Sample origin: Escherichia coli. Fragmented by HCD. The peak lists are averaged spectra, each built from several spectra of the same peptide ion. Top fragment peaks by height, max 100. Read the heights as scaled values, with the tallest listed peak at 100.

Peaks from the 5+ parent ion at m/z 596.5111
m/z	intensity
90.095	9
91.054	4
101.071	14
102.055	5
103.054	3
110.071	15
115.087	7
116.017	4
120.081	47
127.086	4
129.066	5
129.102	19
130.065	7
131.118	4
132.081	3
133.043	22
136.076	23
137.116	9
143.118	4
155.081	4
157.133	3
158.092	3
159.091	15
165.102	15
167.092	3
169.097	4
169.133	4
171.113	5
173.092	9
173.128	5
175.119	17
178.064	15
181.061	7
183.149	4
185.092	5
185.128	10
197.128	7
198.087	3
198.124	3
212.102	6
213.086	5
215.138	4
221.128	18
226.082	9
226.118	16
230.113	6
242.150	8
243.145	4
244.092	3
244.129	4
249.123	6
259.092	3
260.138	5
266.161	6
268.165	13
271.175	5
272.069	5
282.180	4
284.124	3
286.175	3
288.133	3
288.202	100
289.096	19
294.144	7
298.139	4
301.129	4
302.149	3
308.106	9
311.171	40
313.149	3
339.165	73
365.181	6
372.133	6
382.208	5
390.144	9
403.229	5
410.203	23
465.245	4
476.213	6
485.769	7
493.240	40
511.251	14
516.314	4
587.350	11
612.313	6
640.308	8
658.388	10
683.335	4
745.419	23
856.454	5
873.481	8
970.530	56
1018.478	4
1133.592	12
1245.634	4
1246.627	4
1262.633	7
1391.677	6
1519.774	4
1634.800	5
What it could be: {"LMDLSINK[Label:13C(6)15N(2)]NWIDK[Label:13C(6)15N(2)]EEYPQSAAIDLR": "confident"}
Molecular formula: C119[13C]12H208N30[15N]4O42S
Matched peaks: {"175.12": "y1", "288.20": "y2", "403.23": "y3", "516.31": "y4", "587.35": "y5", "658.39": "y6", "745.42": "y7", "873.48": "y8", "970.53": "y9", "485.77": "y9^2+", "1133.59": "y10", "1262.63": "y11", "1391.68": "y12", "612.31": "b10^2+", "158.09": "y1-17", "271.18": "y2-17", "856.45": "y8-17", "212.10": "int SAA-18", "230.11": "int SAA", "313.15": "int PQS", "476.21": "int YPQS", "101.07": "imm(Q)", "102.06": "imm(E)", "136.08": "imm(Y)", "159.09": "imm(W)"}